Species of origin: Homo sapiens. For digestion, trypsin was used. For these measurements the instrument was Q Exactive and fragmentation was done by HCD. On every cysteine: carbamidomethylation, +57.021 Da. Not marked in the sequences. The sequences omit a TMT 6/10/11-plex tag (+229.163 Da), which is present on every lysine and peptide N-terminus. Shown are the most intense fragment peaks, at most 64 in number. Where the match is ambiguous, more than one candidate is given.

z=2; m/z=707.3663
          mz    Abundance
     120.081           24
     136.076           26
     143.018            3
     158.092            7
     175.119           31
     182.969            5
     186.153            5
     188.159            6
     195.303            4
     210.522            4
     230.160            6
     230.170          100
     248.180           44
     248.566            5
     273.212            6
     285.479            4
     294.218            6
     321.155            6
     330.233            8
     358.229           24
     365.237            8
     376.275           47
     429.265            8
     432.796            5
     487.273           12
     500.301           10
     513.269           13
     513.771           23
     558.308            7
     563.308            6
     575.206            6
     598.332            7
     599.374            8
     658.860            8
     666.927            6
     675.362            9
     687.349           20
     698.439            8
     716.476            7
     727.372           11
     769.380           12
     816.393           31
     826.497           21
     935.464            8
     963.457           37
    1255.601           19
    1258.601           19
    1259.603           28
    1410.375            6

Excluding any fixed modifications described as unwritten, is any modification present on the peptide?
No, nothing to report.

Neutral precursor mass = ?
1412.718 Da, calculated as (m/z − 1.00728) × 2.

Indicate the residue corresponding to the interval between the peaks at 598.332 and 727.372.
Peak-to-peak difference 129.040; matches glutamate (E), residue mass 129.043.

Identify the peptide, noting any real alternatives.
QEAEEFLYR
How sure: very high
Other possibilities: none

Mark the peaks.
175.119: y1 +R
598.332: y4 +FLY
727.372: y5 +E
358.229: b1 +Q
487.273: b2 +E
558.308: b3 +A
687.349: b4 +E
816.393: b5 +E
963.457: b6 +F
158.092: y1-17
321.155: y2-17
330.233: a1
935.464: a6
120.081: immonium F
136.076: immonium Y
230.170: whole tag

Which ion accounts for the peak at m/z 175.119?
Ion: y1. m/z: 175.119. Corresponds to the last residue (R), charge 1+.

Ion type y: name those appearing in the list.
y1, y4 and y5.

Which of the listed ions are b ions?
b1, b2, b3, b4, b5 and b6.

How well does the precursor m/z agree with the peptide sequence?
That is an error of +2.9 ppm, since the calculated m/z is 707.3642.